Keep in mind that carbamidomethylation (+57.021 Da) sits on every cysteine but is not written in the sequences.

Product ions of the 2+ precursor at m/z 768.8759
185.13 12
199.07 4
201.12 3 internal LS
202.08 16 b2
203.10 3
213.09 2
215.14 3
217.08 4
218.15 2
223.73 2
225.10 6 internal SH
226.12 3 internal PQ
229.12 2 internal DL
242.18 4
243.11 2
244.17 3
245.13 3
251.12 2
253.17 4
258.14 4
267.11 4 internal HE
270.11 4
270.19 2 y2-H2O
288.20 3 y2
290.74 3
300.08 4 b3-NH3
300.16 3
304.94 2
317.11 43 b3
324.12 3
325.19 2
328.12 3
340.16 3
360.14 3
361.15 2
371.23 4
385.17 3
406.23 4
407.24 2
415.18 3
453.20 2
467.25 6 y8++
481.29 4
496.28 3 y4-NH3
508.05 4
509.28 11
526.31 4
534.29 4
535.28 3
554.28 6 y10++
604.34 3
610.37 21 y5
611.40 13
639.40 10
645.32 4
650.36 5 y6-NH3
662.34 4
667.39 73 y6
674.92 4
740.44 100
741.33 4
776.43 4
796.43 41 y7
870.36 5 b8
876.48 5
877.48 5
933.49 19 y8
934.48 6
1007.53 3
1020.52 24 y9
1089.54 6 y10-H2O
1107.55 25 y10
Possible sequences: {"SNDLSSHEGPPQLR": 0.99}
Mods: none; Chemical formula: C63H101N21O24; Explained intensity: 52%; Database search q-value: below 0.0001; Neutral mass: 1535.737 Da

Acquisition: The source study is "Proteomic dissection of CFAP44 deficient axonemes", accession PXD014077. The sample comes from Leishmania mexicana MHOM/GT/2001/U1103. The sample: strain: MHOM/GT/2001/U1103 Cas9 T7; material: flagellar skeletons (axonemes) of promastigotes; genotype: parental (Cas9 T7); extract: detergent- and salt-insoluble flagellar skeleton fraction. The protease used was trypsin. MS instrument: Q Exactive | fragmentation: HCD.